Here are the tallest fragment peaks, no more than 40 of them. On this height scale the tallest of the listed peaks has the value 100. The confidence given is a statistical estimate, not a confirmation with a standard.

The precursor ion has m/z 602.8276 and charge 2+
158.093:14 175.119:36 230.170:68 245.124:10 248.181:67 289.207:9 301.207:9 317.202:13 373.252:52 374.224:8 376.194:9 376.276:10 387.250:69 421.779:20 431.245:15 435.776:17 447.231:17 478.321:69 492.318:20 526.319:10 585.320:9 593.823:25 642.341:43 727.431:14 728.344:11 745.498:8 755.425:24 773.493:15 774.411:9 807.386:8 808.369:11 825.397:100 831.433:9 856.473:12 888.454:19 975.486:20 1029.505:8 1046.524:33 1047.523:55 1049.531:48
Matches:
#1 [TMT6plex]-SGGPGGLTSSR: 99%
Mods: a TMT 6/10/11-plex tag on the N-terminus
Molecular formula: C46[13C]4H86N15[15N]O18
Theoretical neutral mass: 1203.6411 Da
Mass error: -0.3 ppm
Matched intensity: 33%
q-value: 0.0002
Protein: LMBR1 domain-containing protein 2 homolog (CG8135, Q8MRQ4)
Position in protein: 610-620
Assignments:
mz,ion
175.119,y1+
774.411,y8+
831.433,y9+
888.454,y10+
317.202,b1+
374.224,b2+
431.245,b3+
585.320,b5+
642.341,b6+
755.425,b7+
856.473,b8+
158.093,y1-NH3+
245.124,y2-NH3+
289.207,a1+
727.431,a7+
593.823,parent-H2O++
230.170,intact tag

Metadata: Organism(s): Drosophila melanogaster. Sample conditions: run type: fraction series; strain: w1118; material: thorax (skeletal muscle), male; mixed conditions: age 1 week and 8 weeks; fraction: 11. Proteins were subjected to digestion with trypsin. Spectra were recorded on Orbitrap Fusion using HCD fragmentation.